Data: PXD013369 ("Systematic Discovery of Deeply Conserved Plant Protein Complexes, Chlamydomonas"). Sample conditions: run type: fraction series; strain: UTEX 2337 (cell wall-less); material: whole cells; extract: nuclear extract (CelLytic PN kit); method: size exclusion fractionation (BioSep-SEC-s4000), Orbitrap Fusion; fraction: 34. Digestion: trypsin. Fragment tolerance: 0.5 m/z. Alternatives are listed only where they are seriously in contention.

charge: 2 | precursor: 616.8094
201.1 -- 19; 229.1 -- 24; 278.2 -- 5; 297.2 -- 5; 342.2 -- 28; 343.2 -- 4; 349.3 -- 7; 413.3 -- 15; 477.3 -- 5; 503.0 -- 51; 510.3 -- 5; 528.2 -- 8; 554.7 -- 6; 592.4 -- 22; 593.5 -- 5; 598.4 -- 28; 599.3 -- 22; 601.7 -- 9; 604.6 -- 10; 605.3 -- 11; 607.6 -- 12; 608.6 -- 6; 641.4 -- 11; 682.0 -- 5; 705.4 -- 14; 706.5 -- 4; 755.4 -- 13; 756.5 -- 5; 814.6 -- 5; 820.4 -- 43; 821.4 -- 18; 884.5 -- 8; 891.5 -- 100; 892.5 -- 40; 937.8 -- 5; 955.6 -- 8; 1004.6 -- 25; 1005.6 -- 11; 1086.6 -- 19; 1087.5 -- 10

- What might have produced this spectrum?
  1) DLIADLDQAMK (0.99)

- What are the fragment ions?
  y8 891.5; y9++ 503.0; y7 820.4; y8 13C 892.5; b3 342.2; y9 1004.6; b2 229.1; y5 592.4; b10 1086.6; a2 201.1; y7 13C 821.4; b4 413.3; y6 705.4; y9 13C 1005.6; b6 641.4; b10 13C 1087.5; b9 955.6; b5 528.2; b8 884.5; y3 349.3; y5 13C 593.5; b7 756.5; y2 278.2; y4 477.3; b5-H2O 510.3; y6 13C 706.5

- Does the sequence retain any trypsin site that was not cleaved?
  No, none.

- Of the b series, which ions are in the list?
  b2, b3, b4, b5, b6, b7, b8, b9 and b10.

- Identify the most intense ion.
  At m/z 891.5: y8, corresponding to the last 8 residues (ADLDQAMK), charge 1+.

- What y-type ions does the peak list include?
  y2, y3, y4, y5, y6, y7, y8 and y9.